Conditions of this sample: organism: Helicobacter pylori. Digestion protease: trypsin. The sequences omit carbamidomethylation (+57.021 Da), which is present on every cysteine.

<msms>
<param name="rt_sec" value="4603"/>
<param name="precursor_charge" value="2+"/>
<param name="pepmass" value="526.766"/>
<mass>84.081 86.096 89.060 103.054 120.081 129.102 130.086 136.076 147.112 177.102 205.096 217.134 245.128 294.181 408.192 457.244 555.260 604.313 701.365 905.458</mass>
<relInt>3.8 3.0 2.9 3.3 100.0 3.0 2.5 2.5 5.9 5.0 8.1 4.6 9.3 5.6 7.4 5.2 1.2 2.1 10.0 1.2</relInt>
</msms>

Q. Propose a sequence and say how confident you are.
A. FGFPFYFK
Estimated probability: 0.99

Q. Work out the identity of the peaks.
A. K-NH3 immonium (84.081) | F immonium (120.081) | y1-H2O (129.102) | y1-NH3 (130.086) | Y immonium (136.076) | y1 (147.112) | a2 (177.102) | b2 (205.096) | internal FP-CO (217.134) | internal FP (245.128) | y2 (294.181) | internal PFY (408.192) | y3 (457.244) | internal FPFY (555.260) | y4 (604.313) | y5 (701.365) | y7 (905.458)